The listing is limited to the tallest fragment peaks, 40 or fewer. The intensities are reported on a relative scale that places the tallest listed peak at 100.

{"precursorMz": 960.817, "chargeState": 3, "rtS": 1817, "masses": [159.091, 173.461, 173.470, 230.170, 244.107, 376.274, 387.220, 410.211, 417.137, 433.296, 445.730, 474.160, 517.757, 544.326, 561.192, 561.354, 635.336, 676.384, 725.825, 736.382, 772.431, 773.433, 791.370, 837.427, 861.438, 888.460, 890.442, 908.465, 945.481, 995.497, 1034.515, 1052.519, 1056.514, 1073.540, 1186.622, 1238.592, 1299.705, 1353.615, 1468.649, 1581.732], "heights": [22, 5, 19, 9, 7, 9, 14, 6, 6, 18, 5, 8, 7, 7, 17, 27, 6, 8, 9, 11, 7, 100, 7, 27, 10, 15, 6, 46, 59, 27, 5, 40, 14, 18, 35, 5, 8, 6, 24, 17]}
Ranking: {"(tmt)-YAGNTTASGWDDLILQGDPDQGK(tmt)": "very strong"}
Modified residues: a TMT 6/10/11-plex tag on the N-terminus and a TMT 6/10/11-plex tag on K23; Theoretical neutral mass: 2879.4343 Da; Intensity explained: 86%; Bonds covered: 19 of 22; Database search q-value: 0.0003; Source protein: Putative 2 iron, 2 sulfur cluster binding protein (CTHT_0047550, G0S9X8); Taxon: Chaetomium thermophilum; Observed mass: 2879.429 Da
Peak annotations:
immonium W 159.091
tag ion 230.170
int(GW) 244.107
y1 376.274
y5(2+) 387.220
int(WDD) 417.137
y2 433.296
int(GWDD) 474.160
y3-NH3 544.326
y3 561.354
b4 635.336
y4 676.384
b5 736.382
y5 773.433
b6 837.427
y6 888.460
b7 908.465
y7 945.481
b8 995.497
b9-H2O 1034.515
b9 1052.519
y8-NH3 1056.514
y8 1073.540
y9 1186.622
b10 1238.592
y10 1299.705
b11 1353.615
b12 1468.649
b13 1581.732

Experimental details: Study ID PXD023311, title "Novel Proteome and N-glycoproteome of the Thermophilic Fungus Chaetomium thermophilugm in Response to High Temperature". Sample organism: Thermochaetoides thermophila. The sample: strain: CGMCC 3.17990; material: mycelium; medium: CCM medium; time: 3 days growth; temperature: 30, 50 and 55 °C mixed in one TMT set; fraction: 11. The protease here was trypsin. Instrument and fragmentation method: Q Exactive Plus, HCD.